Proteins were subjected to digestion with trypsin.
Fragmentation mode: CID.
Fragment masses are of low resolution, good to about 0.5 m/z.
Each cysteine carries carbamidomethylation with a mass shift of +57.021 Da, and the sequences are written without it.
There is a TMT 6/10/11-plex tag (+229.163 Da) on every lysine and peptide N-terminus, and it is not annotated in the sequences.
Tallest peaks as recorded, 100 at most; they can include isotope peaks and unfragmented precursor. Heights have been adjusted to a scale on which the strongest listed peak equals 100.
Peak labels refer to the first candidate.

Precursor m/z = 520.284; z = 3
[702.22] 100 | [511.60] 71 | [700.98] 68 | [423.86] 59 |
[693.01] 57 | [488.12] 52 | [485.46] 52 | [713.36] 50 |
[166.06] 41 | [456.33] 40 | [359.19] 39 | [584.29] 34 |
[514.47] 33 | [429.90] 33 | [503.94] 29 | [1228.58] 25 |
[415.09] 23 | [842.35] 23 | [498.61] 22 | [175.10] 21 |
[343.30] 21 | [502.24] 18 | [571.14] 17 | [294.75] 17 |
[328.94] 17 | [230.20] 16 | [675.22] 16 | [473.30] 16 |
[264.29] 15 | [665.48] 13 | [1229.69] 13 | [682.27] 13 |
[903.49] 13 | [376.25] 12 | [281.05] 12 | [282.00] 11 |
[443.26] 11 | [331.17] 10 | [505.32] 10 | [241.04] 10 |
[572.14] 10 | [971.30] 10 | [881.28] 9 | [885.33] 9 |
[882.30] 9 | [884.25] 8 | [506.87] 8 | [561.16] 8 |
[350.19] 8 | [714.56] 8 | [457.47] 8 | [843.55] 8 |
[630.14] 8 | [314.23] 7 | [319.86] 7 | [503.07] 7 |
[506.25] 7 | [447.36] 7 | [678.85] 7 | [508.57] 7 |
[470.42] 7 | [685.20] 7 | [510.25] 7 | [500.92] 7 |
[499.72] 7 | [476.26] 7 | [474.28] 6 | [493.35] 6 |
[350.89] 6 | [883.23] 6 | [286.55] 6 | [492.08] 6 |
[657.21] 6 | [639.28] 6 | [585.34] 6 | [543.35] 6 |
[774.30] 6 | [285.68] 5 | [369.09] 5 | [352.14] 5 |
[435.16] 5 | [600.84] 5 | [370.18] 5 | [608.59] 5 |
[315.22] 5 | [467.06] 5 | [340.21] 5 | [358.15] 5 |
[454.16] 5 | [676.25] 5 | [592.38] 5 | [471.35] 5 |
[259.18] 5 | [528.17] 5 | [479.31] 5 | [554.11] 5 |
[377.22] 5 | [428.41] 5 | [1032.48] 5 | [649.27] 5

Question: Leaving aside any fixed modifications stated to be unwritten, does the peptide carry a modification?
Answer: Modifications to report: none.

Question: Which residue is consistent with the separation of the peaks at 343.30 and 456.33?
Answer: The gap comes to 113.03. The residue that fits is leucine or isoleucine (L/I), residue mass 113.08.

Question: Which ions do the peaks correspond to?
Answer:
* 166.06 = y2++
* 175.10 = y1
* 294.75 = y4++
* 331.17 = y2
* 343.30 = b1
* 350.19 = y5-H2O++
* 359.19 = y5++
* 423.86 = y6++
* 443.26 = y3-NH3
* 456.33 = b2
* 457.47 = b2 isotope
* 488.12 = y7++
* 514.47 = prec-H2O+++
* 584.29 = b3
* 585.34 = b3 isotope
* 693.01 = b9++
* 713.36 = b4
* 842.35 = b5
* 1228.58 = b8
* 1229.69 = b8 isotope

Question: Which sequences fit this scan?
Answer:
1. LLQEEEQERR [firm]